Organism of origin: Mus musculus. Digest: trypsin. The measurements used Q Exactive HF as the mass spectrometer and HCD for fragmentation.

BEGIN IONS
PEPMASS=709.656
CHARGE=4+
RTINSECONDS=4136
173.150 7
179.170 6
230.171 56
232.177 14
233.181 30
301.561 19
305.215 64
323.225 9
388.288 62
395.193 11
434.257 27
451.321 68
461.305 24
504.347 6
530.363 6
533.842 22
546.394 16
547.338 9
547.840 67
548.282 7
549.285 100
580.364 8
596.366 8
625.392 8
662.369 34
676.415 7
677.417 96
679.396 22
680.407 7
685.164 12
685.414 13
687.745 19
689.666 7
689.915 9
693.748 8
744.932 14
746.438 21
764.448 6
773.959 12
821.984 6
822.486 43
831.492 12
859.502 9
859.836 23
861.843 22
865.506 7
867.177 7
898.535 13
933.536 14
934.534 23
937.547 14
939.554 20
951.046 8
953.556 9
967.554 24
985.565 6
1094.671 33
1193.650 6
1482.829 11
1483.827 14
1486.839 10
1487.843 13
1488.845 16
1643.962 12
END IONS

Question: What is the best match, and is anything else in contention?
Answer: (tmtpro)-EDIK(tmtpro)PPAEAK(tmtpro)S(ph)PEK(tmtpro) [0.99]

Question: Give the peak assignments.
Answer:
305.215: intact tag
395.193: internal-PPAE
434.257: b1
451.321: y1
504.347: internal-AK(tmtpro)
530.363: internal-K(tmtpro)P
546.394: internal-IK(tmtpro)
547.840: b4(2+)
549.285: b2
580.364: y2
596.366: b5(2+)
625.392: y6-H3PO4(2+)
662.369: b3
677.417: y3
680.407: b7(2+)
685.164: p-H3PO4(4+)
685.414: p-H3PO4(4+) iso1
689.915: y7-H3PO4(2+)
744.932: b8(2+)
746.438: y4-H3PO4
773.959: y9-H3PO4(2+)
822.486: y10-H3PO4(2+)
898.535: internal-PPAEAK(tmtpro)
1094.671: b4
1488.845: b8
1643.962: y10-H3PO4

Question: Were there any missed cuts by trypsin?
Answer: After K10; 1 in total.

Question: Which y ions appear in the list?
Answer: y1, y2 and y3.

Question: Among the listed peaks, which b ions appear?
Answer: b1, b2, b3, b4, b5, b7 and b8.